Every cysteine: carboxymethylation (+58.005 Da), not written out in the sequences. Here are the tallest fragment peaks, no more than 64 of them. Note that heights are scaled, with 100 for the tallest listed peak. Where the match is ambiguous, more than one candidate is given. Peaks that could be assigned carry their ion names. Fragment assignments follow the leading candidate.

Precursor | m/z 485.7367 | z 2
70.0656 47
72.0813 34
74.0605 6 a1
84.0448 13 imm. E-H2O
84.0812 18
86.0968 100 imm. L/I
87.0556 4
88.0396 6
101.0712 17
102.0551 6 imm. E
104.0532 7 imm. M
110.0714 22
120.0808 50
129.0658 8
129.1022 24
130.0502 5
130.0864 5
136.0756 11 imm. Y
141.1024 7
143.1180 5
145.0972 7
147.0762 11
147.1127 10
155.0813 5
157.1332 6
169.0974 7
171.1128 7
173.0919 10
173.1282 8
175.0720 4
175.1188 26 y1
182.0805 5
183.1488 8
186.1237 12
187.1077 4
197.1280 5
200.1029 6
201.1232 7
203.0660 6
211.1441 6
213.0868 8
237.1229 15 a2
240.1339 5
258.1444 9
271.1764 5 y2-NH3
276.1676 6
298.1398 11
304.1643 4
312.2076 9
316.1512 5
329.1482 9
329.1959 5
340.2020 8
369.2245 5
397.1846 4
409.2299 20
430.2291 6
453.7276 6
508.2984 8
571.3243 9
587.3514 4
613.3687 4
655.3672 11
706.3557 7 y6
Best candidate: TYTMEGIR
Match confidence: 90%
Mods: none; Formula: C41H67N11O14S; Monoisotopic mass: 969.4590 Da; Error: -0.1 ppm; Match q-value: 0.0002; Protein: Kinesin-like protein (KIF3B, F7IBN6); Species: Callithrix jacchus; Precursor neutral mass: 969.459 Da

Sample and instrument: Species in the dataset: Callithrix jacchus and Mus musculus. Conditions of this sample: health: normal; time: adult; extract: postsynaptic density fraction. Proteins were proteolysed with trypsin. Measured on Q Exactive HF-X (HCD).